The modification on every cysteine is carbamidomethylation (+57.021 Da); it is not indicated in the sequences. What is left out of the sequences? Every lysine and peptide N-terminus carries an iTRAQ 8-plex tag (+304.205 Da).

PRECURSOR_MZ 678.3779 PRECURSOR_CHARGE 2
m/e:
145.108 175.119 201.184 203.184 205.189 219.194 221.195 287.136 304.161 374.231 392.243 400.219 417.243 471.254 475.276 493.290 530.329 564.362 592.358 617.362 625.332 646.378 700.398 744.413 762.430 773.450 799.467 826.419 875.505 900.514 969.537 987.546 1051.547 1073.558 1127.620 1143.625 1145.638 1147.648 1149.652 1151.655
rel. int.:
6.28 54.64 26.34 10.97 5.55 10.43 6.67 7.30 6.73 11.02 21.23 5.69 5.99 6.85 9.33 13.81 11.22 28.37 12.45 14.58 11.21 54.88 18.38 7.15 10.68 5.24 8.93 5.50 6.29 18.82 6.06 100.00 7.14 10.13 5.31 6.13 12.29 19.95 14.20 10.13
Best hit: STVM[Oxidation]SLIER
Posterior probability: 99%
Next best: nothing close
Modified residues: oxidation on M4
Error: -1.5 ppm
Intensity explained: 51%
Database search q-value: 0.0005
Protein: ABC transporter (PHATRDRAFT_21548, B7G341)
Order not fixed by the main ion series: none
Peak annotations: 175.119 -> y1 | 287.136 -> y2-NH3 | 304.161 -> y2 | 392.243 -> b1 | 400.219 -> y3-NH3 | 417.243 -> y3 | 475.276 -> b2-H2O | 493.290 -> b2 | 530.329 -> y4 | 564.362 -> a3 | 592.358 -> b3 | 617.362 -> y5 | 646.378 -> prec-CH4SO^2+ | 700.398 -> y6-CH4SO | 762.430 -> b5-CH4SO | 799.467 -> y7-CH4SO | 826.419 -> b5 | 875.505 -> b6-CH4SO | 900.514 -> y8-CH4SO

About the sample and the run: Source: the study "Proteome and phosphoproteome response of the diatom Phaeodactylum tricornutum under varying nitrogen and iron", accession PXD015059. Sample origin: Phaeodactylum tricornutum. The sample: material: cells. The proteins had been digested by trypsin. Spectra were acquired on LTQ Orbitrap Velos.